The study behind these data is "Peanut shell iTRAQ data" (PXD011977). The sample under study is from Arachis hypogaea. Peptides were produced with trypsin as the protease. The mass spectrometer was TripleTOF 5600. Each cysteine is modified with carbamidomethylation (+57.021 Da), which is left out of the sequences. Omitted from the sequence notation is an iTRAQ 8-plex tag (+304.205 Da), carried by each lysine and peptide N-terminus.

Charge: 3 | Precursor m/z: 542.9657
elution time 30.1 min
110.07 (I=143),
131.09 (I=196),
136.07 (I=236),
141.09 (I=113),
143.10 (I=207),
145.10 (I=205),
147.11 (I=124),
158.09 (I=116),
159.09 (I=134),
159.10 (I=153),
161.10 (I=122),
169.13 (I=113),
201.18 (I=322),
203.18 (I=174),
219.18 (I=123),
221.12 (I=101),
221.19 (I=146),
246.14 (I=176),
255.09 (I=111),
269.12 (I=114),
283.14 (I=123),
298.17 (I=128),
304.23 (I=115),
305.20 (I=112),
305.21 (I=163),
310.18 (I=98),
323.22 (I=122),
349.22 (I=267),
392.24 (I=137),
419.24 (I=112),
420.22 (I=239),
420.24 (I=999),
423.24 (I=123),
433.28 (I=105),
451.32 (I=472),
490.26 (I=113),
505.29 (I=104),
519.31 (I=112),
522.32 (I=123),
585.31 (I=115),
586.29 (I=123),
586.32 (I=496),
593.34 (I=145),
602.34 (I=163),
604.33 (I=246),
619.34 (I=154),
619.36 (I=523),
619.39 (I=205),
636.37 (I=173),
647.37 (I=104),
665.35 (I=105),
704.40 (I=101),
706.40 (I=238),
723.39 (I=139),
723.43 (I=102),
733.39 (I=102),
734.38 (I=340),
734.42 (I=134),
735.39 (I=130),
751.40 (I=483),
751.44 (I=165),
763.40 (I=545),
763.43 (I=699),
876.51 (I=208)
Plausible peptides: {"DPSFIGSPVTFR": "near certain, 99%"}
Mods: only the fixed ones
Formula: C68[13C]7H115N18[15N]O21
Mass error: +2.0 ppm
Backbone bonds with an ion: 8 of 11
Order not fixed by the main ion series: P2-S3, T10-R12
Assignments: y1-NH3 = 158.09, y5++ = 310.18, a1 = 392.24, b1 = 420.24, y3 = 423.24, y4 = 522.32, b3-H2O = 586.32, y5-NH3 = 602.34, b3 = 604.33, y5 = 619.36, y6 = 706.40, b4-H2O = 733.39, b4 = 751.40, y7 = 763.40, y8 = 876.51